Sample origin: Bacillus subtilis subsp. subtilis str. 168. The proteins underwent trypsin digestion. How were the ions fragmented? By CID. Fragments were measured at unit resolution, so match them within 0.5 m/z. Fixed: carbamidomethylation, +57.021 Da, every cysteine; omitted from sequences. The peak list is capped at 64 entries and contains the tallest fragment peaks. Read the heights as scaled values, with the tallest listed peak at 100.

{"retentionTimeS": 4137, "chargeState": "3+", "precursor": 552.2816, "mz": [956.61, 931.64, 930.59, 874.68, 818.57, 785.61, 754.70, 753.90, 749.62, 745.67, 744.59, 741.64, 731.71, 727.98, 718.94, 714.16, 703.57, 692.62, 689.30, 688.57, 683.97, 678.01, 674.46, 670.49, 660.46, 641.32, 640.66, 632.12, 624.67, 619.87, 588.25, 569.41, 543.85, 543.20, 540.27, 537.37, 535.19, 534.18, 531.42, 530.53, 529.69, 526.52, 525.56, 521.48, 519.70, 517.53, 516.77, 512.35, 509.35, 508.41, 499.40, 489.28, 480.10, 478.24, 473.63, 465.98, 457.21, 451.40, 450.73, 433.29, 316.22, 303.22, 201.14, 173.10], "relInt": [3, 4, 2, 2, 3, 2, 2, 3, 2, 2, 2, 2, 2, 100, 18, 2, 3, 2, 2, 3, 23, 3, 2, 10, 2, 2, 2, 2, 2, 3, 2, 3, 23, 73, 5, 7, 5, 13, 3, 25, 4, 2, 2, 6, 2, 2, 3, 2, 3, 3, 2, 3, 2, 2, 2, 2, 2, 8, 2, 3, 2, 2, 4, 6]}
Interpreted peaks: 489.28 y9^2, 569.41 y10^2, 619.87 y11^2, 670.49 y12^2, 727.98 y13^2, 201.14 b2, 530.53 b10^2, 718.94 y13-18^2, 173.10 a2
Putative peptide: SLDTTCPMGPVLVHK, probability 99%
Modified residues: only the fixed ones
Elemental formula: C71H119N19O22S2
Precursor mass error: +0.7 ppm
Matched intensity: 39%
Bonds covered: 6 of 14
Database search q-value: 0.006
Organism: Bacillus subtilis
Neutral mass: 1653.823 Da
Stretches of unproven order: S1-L2, P7-P10, V11-K15